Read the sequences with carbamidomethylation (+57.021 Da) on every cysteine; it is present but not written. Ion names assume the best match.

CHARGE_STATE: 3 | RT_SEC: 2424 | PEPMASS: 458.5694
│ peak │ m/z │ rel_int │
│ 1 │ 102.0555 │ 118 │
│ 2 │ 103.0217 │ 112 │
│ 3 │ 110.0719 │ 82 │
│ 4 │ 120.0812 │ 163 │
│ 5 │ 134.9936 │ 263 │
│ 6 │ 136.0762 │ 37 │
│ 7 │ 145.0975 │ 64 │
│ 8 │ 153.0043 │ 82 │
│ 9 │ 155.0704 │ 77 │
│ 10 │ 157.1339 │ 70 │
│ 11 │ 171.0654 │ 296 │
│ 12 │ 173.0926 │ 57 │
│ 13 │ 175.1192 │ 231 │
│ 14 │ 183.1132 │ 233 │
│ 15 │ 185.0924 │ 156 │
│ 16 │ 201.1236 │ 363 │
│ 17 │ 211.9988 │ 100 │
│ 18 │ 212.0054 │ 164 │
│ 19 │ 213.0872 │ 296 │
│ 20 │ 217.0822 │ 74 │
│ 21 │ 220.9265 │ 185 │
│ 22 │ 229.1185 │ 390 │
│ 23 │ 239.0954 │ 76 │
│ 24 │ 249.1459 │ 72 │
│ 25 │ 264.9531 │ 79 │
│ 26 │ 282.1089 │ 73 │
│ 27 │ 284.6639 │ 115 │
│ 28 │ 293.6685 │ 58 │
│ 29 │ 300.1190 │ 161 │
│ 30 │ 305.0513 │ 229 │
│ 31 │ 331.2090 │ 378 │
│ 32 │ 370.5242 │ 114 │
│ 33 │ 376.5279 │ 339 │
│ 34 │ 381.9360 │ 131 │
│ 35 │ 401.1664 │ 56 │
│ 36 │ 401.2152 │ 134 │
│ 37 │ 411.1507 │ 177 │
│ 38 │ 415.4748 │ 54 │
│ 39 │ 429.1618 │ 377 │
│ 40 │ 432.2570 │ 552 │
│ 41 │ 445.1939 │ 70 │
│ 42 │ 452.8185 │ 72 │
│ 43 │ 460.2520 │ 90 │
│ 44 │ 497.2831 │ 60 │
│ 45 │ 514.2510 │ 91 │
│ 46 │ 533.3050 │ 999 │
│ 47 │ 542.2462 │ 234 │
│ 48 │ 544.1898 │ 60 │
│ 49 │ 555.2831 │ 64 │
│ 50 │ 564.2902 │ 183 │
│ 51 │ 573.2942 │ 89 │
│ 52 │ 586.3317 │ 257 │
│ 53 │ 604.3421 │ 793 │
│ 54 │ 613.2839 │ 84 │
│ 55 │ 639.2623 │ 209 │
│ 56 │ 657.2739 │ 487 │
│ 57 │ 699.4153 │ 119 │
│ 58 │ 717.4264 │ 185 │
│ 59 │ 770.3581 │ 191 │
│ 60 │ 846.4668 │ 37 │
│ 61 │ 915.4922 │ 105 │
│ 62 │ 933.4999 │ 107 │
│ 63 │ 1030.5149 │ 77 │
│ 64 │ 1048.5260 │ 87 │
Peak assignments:
175.12 y1 +R
331.21 y3 +GV
432.26 y4 +T
533.31 y5 +T
604.34 y6 +A
717.43 y7 +I
846.47 y8 +E
933.50 y9 +S
1048.53 y10 +D
573.29 y11^2 +P
229.12 b2 +LD
657.27 b6
770.36 b7 +I
586.33 y6-H2O
293.67 y6-H2O^2
699.42 y7-H2O
915.49 y9-H2O
1030.51 y10-H2O
564.29 y11-H2O^2
639.26 b6-H2O
201.12 a2
145.10 internal-AT-CO
173.09 internal-AT
185.09 internal-DP-CO
213.09 internal-DP
217.08 internal-SE
282.11 internal-PDS-H2O
300.12 internal-PDS
429.16 internal-PDSE
445.19 internal-DSEI
542.25 internal-PDSEI
613.28 internal-PDSEIA
102.06 E immonium
Rank 1: LDPDSEIATTGVR [99%]
PTMs: none
Share of listed intensity explained: 66%
Precursor neutral mass: 1372.686 Da
Residues whose order the peaks leave open: L1-D2, G11-V12

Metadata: The sample was prepared from Homo sapiens. Experimental condition: strain: U2OS; material: cells; method: Q Exactive HF; fraction: F1. The protein sample was treated with trypsin for digestion. These are HCD spectra.